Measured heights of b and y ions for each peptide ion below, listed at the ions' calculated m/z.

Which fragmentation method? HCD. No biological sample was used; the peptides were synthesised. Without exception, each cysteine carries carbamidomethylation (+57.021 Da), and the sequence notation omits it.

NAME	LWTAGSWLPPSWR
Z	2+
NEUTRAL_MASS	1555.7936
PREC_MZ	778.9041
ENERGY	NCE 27
# m/e  rel. int.  ion
175.1190  4  y1
300.1707  20  b2
401.2183  9  b3
529.2769  2  b5
545.2831  6  y4
616.3090  6  b6
642.3358  100  y5
755.4199  20  y6
802.3882  4  b7
915.4723  5  b8
941.4992  17  y7
1028.5312  10  y8
1085.5527  21  y9
1156.5898  14  y10
1257.6375  26  y11

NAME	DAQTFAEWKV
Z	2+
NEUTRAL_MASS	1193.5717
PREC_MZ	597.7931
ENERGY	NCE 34
# m/e  rel. int.  ion
118.0863  13  y1
187.0713  78  b2
246.1812  100  y2
315.1299  35  b3
390.2080  2  y6^2
416.1776  22  b4
432.2605  62  y3
561.3031  20  y4
563.2460  3  b5
632.3402  34  y5
634.2831  3  b6
779.4086  28  y6
880.4564  38  y7
949.4050  1  b8
1008.5149  6  y8

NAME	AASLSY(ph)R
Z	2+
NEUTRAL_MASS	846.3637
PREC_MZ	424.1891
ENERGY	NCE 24
# m/e  rel. int.  ion
143.0815  34  b2
175.1190  3  y1
230.1135  13  b3
309.6360  5  y4^2
353.1520  9  y5^2
388.6706  5  y6^2
418.1486  7  y2
505.1806  78  y3
618.2647  29  y4
705.2968  100  y5
776.3339  7  y6

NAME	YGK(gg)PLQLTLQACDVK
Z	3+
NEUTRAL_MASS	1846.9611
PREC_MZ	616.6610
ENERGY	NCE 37
# m/e  rel. int.  ion
147.1128  33  y1
221.0921  16  b2
246.1812  68  y2
280.6450  1  b4^2
337.1870  16  b5^2
361.2082  26  y3
401.2163  14  b6^2
457.7584  3  b7^2
463.2299  100  b3
508.2822  4  b8^2
521.2388  53  y4
560.2827  6  b4
592.2759  92  y5
673.3668  38  b5
720.3345  55  y6
744.3874  4  b12^2
801.4254  45  b6
833.4186  52  y7
914.5094  9  b7
934.4662  41  y8
1015.5571  5  b8
1047.5503  15  y9
1385.7457  2  y12

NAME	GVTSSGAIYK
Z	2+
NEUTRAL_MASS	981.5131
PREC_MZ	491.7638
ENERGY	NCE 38
# m/e  rel. int.  ion
147.1128  36  y1
157.0972  49  b2
258.1448  8  b3
310.1761  100  y2
345.1768  4  b4
423.2602  24  y3
494.2973  8  y4
551.3188  21  y5
638.3508  47  y6
725.3828  38  y7
826.4305  34  y8
836.4149  3  b9

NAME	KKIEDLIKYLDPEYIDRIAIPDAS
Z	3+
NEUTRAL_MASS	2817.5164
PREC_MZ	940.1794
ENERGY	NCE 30
# m/e  rel. int.  ion
106.0499  3  y1
129.1022  19  b2^2
177.0870  6  y2
257.1972  7  b2
292.1139  3  y3
370.2813  5  b3
389.1667  100  y4
484.8106  1  b8^2
499.3239  2  b4
502.2508  8  y5
566.3422  6  b9^2
614.3508  6  b5
622.8843  9  b10^2
680.3978  39  b11^2
727.4349  6  b6
730.3750  3  y13^2
793.4454  5  b13^2
840.5189  16  b7
842.4730  3  y8
874.9771  5  b14^2
931.5191  4  b15^2
957.5000  4  y9
968.6139  5  b8
990.0096  2  y17^2
1070.5841  5  y10
1123.6252  2  b18^2
1131.6772  2  b9
1159.1438  20  b19^2
1160.6072  2  y20^2
1215.6858  67  b20^2
1225.1285  2  y21^2
1233.6473  3  y11
1244.7612  3  b10
1281.6705  3  y22^2
1321.7256  4  b22^2
1345.7180  2  y23^2
1359.7882  7  b11
1459.7427  7  y13

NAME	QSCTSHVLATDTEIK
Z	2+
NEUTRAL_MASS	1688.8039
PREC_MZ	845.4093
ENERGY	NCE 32
# m/e  rel. int.  ion
147.1128  59  y1
260.1969  77  y2
376.1285  9  b3
389.2395  7  y3
490.2871  66  y4
605.3141  12  y5
701.2672  25  b6
706.3618  30  y6
737.8640  35  y13^2
777.3989  68  y7
781.3799  28  y14^2
800.3356  39  b7
890.4829  100  y8
913.4196  21  b8
984.4567  9  b9
989.5513  57  y9
1126.6102  32  y10
1200.5314  8  b11
1213.6423  23  y11
1314.6899  9  y12
1430.6216  11  b13

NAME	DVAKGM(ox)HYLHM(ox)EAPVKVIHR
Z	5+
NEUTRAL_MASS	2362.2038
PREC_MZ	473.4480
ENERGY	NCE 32
# m/e  rel. int.  ion
156.5926  5  y2^2
175.1190  44  y1
213.1346  10  y3^2
215.1026  27  b2
262.6688  28  y4^2
283.5204  2  y7^3
286.1397  1  b3
312.1779  49  y2
326.7163  17  y5^2
350.2136  2  y9^3
376.2505  3  y6^2
378.1789  6  b7^2
390.1905  3  b10^3
399.2254  2  y10^3
424.7769  34  y7^2
425.2619  100  y3
439.2022  4  b11^3
444.9117  8  y11^3
459.7105  3  b8^2
460.2954  21  y8^2
482.2164  16  b12^3
482.6064  2  y12^3
505.8955  11  b13^3
524.3303  76  y4
524.8167  6  y9^2
536.9608  4  y13^3
582.6471  8  y14^3
584.7820  9  b10^2
598.3344  10  y10^2
618.2916  3  b6
650.6661  13  y16^3
652.4253  26  y5
666.8639  6  y11^2
693.3644  2  y17^3
722.8210  4  b12^2
751.4937  4  y6
755.3505  2  b7
758.3396  7  b13^2
804.9376  2  y13^2
848.5465  9  y7
1048.6262  2  y9

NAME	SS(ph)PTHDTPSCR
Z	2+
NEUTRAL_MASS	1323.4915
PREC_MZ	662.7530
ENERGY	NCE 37
# m/e  rel. int.  ion
175.1190  15  y1
335.1496  4  y2
422.1816  5  y3
436.6876  43  y7^2
487.2114  11  y8^2
519.2344  54  y4
535.7378  27  y9^2
620.2820  100  y5
735.3090  82  y6
872.3679  34  y7
973.4156  62  y8
1070.4684  4  y9